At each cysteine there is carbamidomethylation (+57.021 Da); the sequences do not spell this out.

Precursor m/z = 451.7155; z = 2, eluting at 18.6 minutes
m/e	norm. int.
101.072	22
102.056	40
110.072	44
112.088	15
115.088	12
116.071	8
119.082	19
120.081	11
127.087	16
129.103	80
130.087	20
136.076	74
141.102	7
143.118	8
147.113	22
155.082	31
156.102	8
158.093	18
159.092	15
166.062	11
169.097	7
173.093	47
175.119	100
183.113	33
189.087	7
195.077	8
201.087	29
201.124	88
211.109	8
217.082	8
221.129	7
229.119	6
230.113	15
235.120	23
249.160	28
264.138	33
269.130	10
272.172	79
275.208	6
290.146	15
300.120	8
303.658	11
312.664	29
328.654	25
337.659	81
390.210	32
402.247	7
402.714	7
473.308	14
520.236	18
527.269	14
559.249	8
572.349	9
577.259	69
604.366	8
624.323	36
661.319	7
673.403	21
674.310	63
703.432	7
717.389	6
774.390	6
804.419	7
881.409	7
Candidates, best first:
- EVPGTEDR, confident, 98%
Elemental formula: C36H59N11O16 | Monoisotopic mass: 901.4141 Da | Bond coverage: 5 of 7 | Residues the ladder does not order: E1-V2, T5-E6
Peaks accounted for:
- y1, 175.119
- y2, 290.146
- y4, 520.236
- y5, 577.259
- y6, 674.310
- y6(2+), 337.659
- b2, 229.119
- y1-NH3, 158.093
- y5-H2O, 559.249
- y6-H2O(2+), 328.654
- b2-H2O, 211.109
- a1, 102.056
- a2, 201.124
- immonium R-NH3, 112.088

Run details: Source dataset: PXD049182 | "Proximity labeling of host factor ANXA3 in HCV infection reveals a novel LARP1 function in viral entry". Experimental condition: organism: Homo sapiens; hepatitis C virus; strain: Huh7.5; material: cell lysate streptavidin pull-down; extract: biotinylated proteins, streptavidin enrichment, in-gel trypsin digest. Peptides were produced with trypsin as the protease. The fragmentation method was HCD, and the measurements were made on Q Exactive.